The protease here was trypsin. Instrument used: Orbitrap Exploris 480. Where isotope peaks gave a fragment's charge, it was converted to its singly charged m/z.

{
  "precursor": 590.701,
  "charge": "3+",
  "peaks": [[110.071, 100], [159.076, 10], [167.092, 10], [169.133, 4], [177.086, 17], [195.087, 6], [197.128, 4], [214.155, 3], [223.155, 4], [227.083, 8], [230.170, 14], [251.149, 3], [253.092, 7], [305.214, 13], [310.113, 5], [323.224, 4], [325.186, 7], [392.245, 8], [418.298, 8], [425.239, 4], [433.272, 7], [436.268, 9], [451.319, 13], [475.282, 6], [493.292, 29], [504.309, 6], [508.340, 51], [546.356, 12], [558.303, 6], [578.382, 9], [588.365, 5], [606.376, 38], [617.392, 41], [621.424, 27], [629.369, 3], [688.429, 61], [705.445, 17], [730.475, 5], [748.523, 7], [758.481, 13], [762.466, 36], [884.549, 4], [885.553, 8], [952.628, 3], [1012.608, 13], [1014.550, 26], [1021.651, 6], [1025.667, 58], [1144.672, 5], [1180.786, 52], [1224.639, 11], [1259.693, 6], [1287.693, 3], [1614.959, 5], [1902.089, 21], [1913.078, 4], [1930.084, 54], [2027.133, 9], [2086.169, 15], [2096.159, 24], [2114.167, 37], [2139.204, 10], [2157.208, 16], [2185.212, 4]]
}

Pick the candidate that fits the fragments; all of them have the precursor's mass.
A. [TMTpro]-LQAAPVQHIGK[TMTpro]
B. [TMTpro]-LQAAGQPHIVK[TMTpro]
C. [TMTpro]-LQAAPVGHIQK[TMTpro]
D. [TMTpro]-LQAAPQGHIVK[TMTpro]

A
b and y ions matched: 10 for A, 5 for B, 6 for C and 5 for D.

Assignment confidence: firm
Explained peaks:
imm H 110.071
tag ion 305.214
int(PVQ) 325.186
b(1) 418.298
y(1) 451.319
y(2) 508.340
b(2) 546.356
b(3) 617.392
y(3) 621.424
b(4) 688.429
y(4) 758.481
b(6) 884.549
b(7) 1012.608